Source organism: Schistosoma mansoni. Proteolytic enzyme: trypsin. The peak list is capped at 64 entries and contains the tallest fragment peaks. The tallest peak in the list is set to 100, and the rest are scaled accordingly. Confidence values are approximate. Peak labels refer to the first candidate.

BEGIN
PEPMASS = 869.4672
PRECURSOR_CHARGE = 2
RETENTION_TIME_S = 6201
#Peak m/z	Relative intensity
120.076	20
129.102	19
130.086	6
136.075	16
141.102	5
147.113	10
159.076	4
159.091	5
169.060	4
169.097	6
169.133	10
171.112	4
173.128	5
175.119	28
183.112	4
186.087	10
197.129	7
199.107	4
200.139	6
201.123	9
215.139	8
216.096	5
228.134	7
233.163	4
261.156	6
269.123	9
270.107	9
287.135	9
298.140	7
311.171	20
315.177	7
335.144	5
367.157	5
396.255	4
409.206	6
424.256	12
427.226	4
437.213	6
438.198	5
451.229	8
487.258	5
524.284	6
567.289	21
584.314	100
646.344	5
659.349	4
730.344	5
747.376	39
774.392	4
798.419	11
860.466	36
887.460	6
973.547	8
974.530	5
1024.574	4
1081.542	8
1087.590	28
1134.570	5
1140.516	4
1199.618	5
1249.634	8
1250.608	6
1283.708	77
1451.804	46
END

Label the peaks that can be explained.
immonium Y at 136.075 | int. PA-CO at 141.102 | int. GT at 159.076 | b2-NH3+ at 169.060 | int. PA at 169.097 | int. PV-CO at 169.133 | int. TP-CO at 171.112 | y1+ at 175.119 | b2+ at 186.087 | int. PV at 197.129 | int. TP at 199.107 | int. NI-CO at 200.139 | int. SQ at 216.096 | int. NI at 228.134 | b3-H2O+ at 269.123 | b3-NH3+ at 270.107 | b3+ at 287.135 | int. PVN at 311.171 | b4-NH3+ at 367.157 | int. PVNI at 424.256 | b5-H2O+ at 437.213 | b5-NH3+ at 438.198 | y4+ at 487.258 | y5-NH3+ at 567.289 | y5+ at 584.314 | y6-NH3+ at 730.344 | y6+ at 747.376 | y7+ at 860.466 | y8+ at 973.547 | b10-NH3+ at 974.530 | y9+ at 1087.590 | y11+ at 1283.708 | y13+ at 1451.804

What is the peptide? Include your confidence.
QGTPAPVNILYPPSQR (confidence 99%)